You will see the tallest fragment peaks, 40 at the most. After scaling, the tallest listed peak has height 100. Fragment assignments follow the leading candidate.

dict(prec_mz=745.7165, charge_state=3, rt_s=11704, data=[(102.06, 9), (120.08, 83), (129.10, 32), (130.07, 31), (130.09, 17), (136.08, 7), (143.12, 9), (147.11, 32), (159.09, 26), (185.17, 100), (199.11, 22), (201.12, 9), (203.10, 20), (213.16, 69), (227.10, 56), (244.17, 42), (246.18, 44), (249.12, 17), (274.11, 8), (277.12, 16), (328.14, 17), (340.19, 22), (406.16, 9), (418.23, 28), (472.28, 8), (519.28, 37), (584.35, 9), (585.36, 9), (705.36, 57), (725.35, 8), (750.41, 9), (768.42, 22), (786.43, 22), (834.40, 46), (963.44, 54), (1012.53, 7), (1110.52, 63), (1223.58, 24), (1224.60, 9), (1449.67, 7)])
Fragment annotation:
147.11 → y1 +K
246.18 → y2 +V
418.23 → y4 +GN[Deamidated]
519.28 → y5 +T
705.36 → y6 +W
834.40 → y7 +E
963.44 → y8 +E
1110.52 → y9 +F
1223.58 → y10 +L
725.35 → y12^2 +PE
213.16 → b2 +IV
472.28 → b5 +AST
585.36 → b6 +L
786.43 → b8 +SN
1012.53 → b10 +PE
129.10 → y1-18
130.09 → y1-17
768.42 → b8-18
185.17 → a2
199.11 → internal-PE-28
201.12 → internal-LS
227.10 → internal-PE
249.12 → internal-FE-28
274.11 → internal-TGN[Deamidated]
277.12 → internal-FE
340.19 → internal-PEL
406.16 → internal-FEE
102.06 → imm(E)
120.08 → imm(F)
159.09 → imm(W)
What it could be:
1. IVASTLSNPELFEEWTGN[Deamidated]VK	99%
PTMs: deamidation on N18
Formula: C101H155N23O34
Calculated mass: 2234.1107 Da
Bonds covered: 13 of 19
Taxon: Homo sapiens
Neutral mass: 2234.128 Da
Order taken from the database: I1-V2, A3-T5, S7-N8, P9-E10, G17-N18

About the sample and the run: Taxonomy: Homo sapiens. Sample conditions: method: Q Exactive, LC-MS/MS. The protease used was trypsin. Method used for fragmentation: HCD.